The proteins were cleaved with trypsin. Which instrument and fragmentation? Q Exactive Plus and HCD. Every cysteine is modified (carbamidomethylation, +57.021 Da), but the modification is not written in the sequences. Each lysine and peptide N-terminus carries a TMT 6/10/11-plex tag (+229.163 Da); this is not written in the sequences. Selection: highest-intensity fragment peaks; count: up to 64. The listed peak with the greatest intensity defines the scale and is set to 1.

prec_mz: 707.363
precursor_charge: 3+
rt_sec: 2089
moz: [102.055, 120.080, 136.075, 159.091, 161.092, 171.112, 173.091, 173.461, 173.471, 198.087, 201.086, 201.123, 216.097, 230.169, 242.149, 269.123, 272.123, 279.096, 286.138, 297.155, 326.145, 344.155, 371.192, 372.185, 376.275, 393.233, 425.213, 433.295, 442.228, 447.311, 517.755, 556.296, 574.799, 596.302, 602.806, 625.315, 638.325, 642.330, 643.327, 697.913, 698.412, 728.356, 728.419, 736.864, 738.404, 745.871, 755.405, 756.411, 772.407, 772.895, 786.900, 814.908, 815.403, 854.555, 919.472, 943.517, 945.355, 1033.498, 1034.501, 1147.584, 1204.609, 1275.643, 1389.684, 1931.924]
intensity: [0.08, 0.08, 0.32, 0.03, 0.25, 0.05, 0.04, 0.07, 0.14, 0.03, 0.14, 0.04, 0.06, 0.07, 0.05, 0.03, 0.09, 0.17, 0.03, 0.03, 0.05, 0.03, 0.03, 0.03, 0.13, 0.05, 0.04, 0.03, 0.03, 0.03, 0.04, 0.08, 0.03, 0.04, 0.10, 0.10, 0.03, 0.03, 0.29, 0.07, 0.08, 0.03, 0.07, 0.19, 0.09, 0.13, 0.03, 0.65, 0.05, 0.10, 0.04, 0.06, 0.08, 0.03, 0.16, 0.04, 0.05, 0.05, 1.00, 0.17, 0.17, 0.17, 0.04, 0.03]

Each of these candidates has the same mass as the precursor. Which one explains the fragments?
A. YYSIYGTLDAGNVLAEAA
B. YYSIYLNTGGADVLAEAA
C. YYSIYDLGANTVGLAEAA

C, namely YYSIYDLGANTVGLAEAA. b and y ions with a match: 6 for A, 6 for B and 11 for C.

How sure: 99%
Marked peaks: 102.06 imm(E), 136.08 imm(Y), 161.09 y2, 171.11 int(LG), 173.09 int(AE-CO), 198.09 int(NT-H2O), 201.09 int(AE), 201.12 int(SI), 216.10 int(NT), 230.17 intact tag, 242.15 int(LGA), 272.12 y3-H2O, 279.10 int(YD), 286.14 int(DLG), 344.16 int(GANT), 371.19 int(GLAE), 372.19 int(NTVG), 393.23 b1, 556.30 b2, 625.32 b3-H2O, 643.33 b3, 728.42 a4, 738.40 b4-H2O, 756.41 b4, 919.47 b5, 1034.50 b6, 1147.58 b7, 1204.61 b8, 1275.64 b9, 1389.68 b10